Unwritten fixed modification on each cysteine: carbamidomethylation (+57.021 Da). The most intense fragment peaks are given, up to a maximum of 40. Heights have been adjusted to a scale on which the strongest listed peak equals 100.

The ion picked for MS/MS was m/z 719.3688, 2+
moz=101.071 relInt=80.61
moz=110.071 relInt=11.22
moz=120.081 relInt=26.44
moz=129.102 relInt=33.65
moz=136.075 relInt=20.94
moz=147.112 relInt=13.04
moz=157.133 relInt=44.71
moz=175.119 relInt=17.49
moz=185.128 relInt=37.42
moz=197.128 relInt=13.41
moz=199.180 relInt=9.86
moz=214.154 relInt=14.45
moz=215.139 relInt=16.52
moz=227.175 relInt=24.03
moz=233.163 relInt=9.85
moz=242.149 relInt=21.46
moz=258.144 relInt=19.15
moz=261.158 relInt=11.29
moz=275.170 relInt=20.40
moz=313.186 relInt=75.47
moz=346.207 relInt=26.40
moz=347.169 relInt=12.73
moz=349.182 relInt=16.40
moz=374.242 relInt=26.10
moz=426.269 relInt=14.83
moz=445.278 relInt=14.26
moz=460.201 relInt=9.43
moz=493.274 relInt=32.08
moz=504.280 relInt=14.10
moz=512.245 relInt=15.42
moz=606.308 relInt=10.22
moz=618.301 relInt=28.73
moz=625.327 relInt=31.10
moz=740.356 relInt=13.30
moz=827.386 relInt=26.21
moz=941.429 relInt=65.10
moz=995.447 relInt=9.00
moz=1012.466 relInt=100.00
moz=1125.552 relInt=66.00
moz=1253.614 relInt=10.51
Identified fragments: 175.119: y1 +R | 349.182: y3 +SS | 512.245: y4 +Y | 625.327: y5 +L | 740.356: y6 +D | 827.386: y7 +S | 941.429: y8 +N | 1012.466: y9 +A | 1125.552: y10 +L | 1253.614: y11 +Q | 185.128: b2 +AL | 313.186: b3 +Q | 426.269: b4 +L | 995.447: y9-NH3 | 618.301: y11-H2O^2 | 157.133: a2 | 214.154: int(LQ-CO) | 242.149: int(LQ) | 101.071: immonium Q | 136.075: immonium Y
Candidate sequences:
1) ALQLANSDLYSSR (0.99)
Chemical formula: C61H100N18O22
Monoisotopic mass: 1436.7260 Da
Backbone bonds with an ion: 10 of 12
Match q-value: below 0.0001
Order not shown by the fragments: A1-L2

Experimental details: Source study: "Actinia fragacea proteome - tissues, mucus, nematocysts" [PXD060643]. Sample: Actinia fragacea. Experimental condition: material: nematocysts; extract: SDT buffer protein extract, trypsin digest. Digested with trypsin. These spectra were measured on Q Exactive HF.